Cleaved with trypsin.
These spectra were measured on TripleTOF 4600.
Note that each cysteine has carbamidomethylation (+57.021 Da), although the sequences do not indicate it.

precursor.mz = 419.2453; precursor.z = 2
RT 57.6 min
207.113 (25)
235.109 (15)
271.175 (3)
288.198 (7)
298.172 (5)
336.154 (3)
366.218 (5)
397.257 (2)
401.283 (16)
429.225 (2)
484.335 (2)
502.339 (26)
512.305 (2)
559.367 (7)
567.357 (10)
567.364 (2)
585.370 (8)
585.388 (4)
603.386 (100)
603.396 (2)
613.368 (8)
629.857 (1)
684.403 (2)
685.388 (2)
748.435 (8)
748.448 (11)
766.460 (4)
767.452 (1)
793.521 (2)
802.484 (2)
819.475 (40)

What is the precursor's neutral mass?
836.476 Da, i.e. (m/z − 1.00728) × 2.

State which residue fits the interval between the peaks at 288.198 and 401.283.
A gap of 113.085 fits leucine or isoleucine (L/I), residue mass 113.084.

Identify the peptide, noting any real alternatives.
AYTTLIR
ID confidence: confident, 99%

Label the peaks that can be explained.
[(603.386, "y5"), (502.339, "y4"), (207.113, "a2"), (401.283, "y3"), (235.109, "b2"), (748.435, "y6-H2O"), (585.370, "y5-H2O"), (288.198, "y2"), (766.460, "y6"), (271.175, "y2-NH3"), (336.154, "b3")]

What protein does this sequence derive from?
Choline/carnitine acyltransferase domain-containing protein (XELAEV_18042446mg, A0A974C451), residues 257 to 263; number of other genes with the same peptide: 2.

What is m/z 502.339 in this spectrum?
m/z 502.339 is labelled y4, which refers to the last 4 residues (TLIR), charge 1+.

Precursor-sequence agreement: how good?
Referenced to the computed m/z of 419.2451, the error is +0.5 ppm.